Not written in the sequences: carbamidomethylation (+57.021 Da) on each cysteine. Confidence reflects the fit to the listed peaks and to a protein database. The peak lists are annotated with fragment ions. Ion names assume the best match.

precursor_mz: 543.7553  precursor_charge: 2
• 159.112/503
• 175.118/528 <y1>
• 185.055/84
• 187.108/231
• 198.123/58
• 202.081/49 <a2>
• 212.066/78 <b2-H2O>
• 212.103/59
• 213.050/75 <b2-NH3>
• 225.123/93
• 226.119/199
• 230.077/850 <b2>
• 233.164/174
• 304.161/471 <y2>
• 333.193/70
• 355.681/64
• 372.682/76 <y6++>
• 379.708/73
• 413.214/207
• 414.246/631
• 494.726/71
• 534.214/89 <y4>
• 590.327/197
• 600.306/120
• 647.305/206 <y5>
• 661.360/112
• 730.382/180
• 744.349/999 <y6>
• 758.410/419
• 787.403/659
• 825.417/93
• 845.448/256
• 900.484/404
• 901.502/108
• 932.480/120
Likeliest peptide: DNLPLDDER - high, 99%
Modifications: none
Molecular formula: C44H71N13O19
Calculated mass: 1085.4989 Da
Precursor error: -2.6 ppm
Intensity explained: 40%
Bond coverage: 6 of 8

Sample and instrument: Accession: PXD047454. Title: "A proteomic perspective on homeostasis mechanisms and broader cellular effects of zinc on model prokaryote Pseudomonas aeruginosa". Organism(s): Pseudomonas aeruginosa PAO1. Sample conditions: material: cells; medium: M9 minimal medium; time: 16 h (mid-log phase). The sample was digested using trypsin. Mass spectrometer: Q Exactive.